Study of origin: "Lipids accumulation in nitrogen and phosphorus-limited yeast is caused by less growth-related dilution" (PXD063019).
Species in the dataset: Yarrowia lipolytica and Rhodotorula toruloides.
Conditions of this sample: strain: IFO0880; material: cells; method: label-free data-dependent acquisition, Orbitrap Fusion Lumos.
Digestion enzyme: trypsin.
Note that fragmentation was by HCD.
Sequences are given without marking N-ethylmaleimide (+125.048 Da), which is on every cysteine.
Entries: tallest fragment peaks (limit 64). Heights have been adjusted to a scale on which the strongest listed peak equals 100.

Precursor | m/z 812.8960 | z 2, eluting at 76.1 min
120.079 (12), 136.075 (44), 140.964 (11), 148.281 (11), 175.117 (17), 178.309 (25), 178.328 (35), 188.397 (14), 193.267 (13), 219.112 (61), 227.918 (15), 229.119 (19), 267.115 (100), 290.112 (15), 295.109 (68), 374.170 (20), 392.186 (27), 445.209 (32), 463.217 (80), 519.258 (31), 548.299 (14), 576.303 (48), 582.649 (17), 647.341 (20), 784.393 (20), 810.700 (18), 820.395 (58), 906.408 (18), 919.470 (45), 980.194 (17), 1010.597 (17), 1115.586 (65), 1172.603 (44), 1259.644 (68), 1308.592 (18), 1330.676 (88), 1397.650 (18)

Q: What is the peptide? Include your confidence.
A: YMASGPVVAMVWEGK - firm, 99%

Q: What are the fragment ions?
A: a2 at 267.115, y13 at 1330.676, y12 at 1259.644, b2 at 295.109, y10 at 1115.586, y7 at 820.395, y8 at 919.470, imm. Y at 136.075, y11 at 1172.603, y4 at 519.258

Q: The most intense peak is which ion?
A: m/z 267.115, ion a2, the first 2 residues (YM), charge 1+, minus CO.

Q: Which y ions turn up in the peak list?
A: y4, y7, y8, y10, y11, y12 and y13.

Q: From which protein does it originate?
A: Nucleoside diphosphate kinase (RHTO0S_15e00298g, A0A061BCH9, Rhodotorula toruloides), residues 64 to 78; it is shared, with other genes numbering 2.

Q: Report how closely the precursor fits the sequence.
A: Theoretical m/z = 812.8967, thus error = -0.9 ppm.